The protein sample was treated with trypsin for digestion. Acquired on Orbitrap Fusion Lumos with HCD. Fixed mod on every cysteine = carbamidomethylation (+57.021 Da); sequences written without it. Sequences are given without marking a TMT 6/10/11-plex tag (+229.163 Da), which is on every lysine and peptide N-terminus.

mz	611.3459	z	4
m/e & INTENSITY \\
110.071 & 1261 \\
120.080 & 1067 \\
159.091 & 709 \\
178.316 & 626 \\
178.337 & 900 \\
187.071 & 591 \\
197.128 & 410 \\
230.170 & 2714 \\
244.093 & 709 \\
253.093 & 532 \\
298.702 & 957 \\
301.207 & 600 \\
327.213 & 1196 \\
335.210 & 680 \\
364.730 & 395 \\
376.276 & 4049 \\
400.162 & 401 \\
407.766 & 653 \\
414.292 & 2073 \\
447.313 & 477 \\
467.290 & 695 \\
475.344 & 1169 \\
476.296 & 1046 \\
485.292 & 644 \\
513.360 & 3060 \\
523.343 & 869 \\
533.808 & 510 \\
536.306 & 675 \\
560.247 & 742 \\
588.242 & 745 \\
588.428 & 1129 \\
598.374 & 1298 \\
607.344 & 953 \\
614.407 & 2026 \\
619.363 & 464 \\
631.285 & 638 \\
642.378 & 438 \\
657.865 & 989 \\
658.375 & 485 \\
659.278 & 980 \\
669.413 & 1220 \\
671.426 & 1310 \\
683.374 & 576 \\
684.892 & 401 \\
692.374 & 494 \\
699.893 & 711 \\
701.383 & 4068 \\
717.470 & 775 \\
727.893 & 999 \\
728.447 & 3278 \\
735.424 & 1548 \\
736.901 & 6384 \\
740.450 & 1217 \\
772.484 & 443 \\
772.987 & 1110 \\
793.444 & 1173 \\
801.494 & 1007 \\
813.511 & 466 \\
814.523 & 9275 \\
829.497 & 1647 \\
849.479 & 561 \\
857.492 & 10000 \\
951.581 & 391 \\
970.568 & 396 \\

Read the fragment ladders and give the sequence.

Precursor m/z = 611.3459, charge = 4+, neutral mass = 2441.354 Da.

y ions, from the C-terminus, starting at water plus a proton (19.018):
y1 376.276: +357.258 = K(+229.16)
y2 475.344: +99.068 = V
y3 588.428: +113.084 = L/I
y4 717.470: +129.042 = E
y5 814.523: +97.053 = P
y6 951.581: +137.058 = H
Step from the final y ion to the whole peptide (MH+): 1490.78 = a gap (residues unknown)

With a proton (1.007) as the starting point, the b ladder from the N-terminus reads:
b1 301.207: +300.200 = A with the terminal +229.16
b2 414.292: +113.085 = L/I
b3 513.360: +99.068 = V
b4 614.407: +101.047 = T
b5 671.426: +57.019 = G
b6 728.447: +57.021 = G
b7 857.492: +129.045 = E
b8 970.568: +113.076 = L/I

Across the two ladders, b 970.568 to the complement of y 951.581: 521.22 = a gap (residues unknown)

The steps fix ALVTGGEL[521.22]HPELVK, where a mass stands for residues that they leave open. Read L as L or I.

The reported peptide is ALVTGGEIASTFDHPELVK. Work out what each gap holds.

521.22: ASTFD, 521.212 by calculation
Calculated mass 2441.357 Da; observed 2441.354 Da.

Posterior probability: 99%
Peak assignments:
y1	376.276
y2	475.344
y3	588.428
y4	717.470
y5	814.523
y5++	407.766
y6	951.581
y6++	476.296
y7++	533.808
y8++	607.344
y9++	657.865
y10++	701.383
y11++	736.901
y12++	793.444
b1	301.207
b2	414.292
b3	513.360
b4	614.407
b5	671.426
b6	728.447
b7	857.492
b8	970.568
y6-H2O++	467.290
y10-H2O++	692.374
y11-H2O++	727.893
a7	829.497
GE internal	187.071
GGE internal	244.093
DH internal	253.093
FDH internal	400.162
immonium H	110.071
immonium F	120.080
cleaved tag	230.170